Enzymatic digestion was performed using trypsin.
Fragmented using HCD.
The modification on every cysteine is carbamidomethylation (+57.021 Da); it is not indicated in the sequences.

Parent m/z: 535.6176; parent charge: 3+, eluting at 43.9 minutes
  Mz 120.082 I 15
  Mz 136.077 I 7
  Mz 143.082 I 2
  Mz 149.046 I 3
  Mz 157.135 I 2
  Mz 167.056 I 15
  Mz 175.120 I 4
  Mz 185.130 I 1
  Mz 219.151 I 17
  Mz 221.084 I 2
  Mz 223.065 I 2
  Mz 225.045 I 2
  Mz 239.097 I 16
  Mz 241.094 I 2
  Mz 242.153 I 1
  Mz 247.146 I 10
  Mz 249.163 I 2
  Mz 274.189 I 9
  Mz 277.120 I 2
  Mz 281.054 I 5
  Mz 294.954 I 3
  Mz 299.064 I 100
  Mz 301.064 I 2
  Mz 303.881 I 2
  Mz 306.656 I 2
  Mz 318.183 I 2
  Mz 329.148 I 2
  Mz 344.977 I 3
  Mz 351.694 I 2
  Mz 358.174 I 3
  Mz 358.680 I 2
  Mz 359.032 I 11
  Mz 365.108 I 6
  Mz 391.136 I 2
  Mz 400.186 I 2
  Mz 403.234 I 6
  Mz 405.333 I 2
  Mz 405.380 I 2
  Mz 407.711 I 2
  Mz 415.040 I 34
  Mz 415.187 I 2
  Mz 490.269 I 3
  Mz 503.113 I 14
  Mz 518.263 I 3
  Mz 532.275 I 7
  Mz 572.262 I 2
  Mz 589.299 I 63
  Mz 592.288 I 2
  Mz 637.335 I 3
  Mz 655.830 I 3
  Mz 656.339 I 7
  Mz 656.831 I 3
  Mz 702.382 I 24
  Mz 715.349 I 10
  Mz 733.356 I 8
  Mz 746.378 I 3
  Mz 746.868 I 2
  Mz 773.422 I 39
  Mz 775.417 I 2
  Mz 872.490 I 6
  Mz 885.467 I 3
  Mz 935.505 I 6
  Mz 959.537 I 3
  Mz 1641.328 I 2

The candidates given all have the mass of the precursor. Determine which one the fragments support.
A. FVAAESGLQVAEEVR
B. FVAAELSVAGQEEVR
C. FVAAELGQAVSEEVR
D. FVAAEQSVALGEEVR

FVAAEQSVALGEEVR, candidate D. b and y ions that find a matching peak: 9 for A, 7 for B, 7 for C and 13 for D.

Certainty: 99%
Assignments:
120.082 → F immonium
143.082 → int(AA)
157.135 → int(AL-CO)
175.120 → y1
185.130 → int(AL)
219.151 → a2
242.153 → int(VAA)
247.146 → b2
274.189 → y2
318.183 → b3
329.148 → int(AEQ)
351.694 → y6^2+
400.186 → int(AAEQ)
403.234 → y3
415.187 → int(GEEV)
490.269 → a5
518.263 → b5
532.275 → y4
589.299 → y5
702.382 → y6
715.349 → b7-H2O
733.356 → b7
773.422 → y7
872.490 → y8